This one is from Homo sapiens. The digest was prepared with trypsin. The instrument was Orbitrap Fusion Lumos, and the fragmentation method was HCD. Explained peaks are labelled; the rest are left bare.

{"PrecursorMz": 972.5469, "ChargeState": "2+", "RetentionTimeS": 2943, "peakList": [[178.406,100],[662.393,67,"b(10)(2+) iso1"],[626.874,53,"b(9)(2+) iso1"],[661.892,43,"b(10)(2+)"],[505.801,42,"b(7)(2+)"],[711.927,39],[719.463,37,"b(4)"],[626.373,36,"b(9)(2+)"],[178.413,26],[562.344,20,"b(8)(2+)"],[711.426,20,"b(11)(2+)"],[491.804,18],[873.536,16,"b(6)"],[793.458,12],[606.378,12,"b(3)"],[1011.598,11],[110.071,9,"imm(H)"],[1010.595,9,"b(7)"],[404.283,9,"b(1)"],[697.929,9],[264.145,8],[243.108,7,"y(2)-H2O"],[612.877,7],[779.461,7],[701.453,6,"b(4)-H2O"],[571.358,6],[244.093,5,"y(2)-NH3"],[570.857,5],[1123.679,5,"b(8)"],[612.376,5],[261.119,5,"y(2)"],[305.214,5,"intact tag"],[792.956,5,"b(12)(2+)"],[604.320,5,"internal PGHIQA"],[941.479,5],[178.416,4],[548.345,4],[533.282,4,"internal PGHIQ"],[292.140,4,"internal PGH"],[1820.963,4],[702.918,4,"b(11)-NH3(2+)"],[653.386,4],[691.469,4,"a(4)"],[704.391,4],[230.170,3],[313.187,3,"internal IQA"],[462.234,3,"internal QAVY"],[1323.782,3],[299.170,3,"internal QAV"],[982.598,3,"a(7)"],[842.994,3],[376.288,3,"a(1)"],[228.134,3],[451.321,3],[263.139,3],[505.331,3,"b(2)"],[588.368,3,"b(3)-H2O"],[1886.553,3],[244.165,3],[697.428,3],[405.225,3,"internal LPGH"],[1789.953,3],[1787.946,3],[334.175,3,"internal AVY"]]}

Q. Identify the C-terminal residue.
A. That is asparagine (N).

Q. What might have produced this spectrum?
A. [TMTpro]-VTTLPGHIQAVYVQN
Conf.: near certain, 99%
Lower-ranked matches: nothing close

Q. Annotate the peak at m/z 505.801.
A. The annotation at m/z 505.801 is b(7)(2+), which stands for the first 7 residues (VTTLPGH), charge 2+.

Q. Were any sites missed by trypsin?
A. None were missed.